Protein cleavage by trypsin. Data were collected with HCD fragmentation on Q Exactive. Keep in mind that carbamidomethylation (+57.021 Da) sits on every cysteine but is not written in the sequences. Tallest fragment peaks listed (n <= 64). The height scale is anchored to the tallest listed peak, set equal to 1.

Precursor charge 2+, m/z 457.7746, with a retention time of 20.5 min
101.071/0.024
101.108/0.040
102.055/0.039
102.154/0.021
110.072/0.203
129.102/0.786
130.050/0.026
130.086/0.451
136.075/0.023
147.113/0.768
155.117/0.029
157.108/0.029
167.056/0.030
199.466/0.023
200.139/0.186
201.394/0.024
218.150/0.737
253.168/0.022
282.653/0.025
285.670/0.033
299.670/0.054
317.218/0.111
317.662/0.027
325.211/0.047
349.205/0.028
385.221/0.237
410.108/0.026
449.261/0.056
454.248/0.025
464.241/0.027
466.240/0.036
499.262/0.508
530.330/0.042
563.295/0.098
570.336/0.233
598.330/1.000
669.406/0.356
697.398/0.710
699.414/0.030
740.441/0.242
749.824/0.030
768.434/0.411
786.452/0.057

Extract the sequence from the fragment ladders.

The precursor, m/z 457.7746 with charge state 2+, has neutral mass 913.535 Da.

Stepping through the y ions from the C-terminus, beginning from water plus a proton (19.018):
y1 147.113: +128.095 = K
y2 218.150: +71.037 = A
y3 317.218: +99.068 = V
y5 530.330: +213.112 = tentatively G + R, or N + V, order unknown
MH+ exceeds the last y ion by 384.21, corresponding to residues not identified by this step

b series, read from the N-terminus, starting from a proton (1.007):
b ion 385.221: +384.214 = residues not identified by this step
b ion 499.262: +114.041 = N
b ion 598.330: +99.068 = V
b ion 697.398: +99.068 = V
b ion 768.434: +71.036 = A
From the last b ion to the whole peptide (MH+, less water): 128.10 = K

That gives [384.214]NVVAK; these steps do not settle the rest.

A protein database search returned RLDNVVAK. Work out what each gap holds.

384.214 Da is RLD, whose residues add up to 384.212.
Total: 913.535 Da calculated, 913.535 Da from the precursor.

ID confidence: very strong
Peak identities:
ion	m/z
imm. K	101.108
y1-H2O	129.102
y1-NH3	130.086
y1	147.113
y2-H2O	200.139
y2	218.150
b2-NH3	253.168
b5++	299.670
y3	317.218
b6++	349.205
b3	385.221
parent-NH3++	449.261
b4	499.262
y5	530.330
a5	570.336
b5	598.330
a6	669.406
b6	697.398
a7	740.441
b7	768.434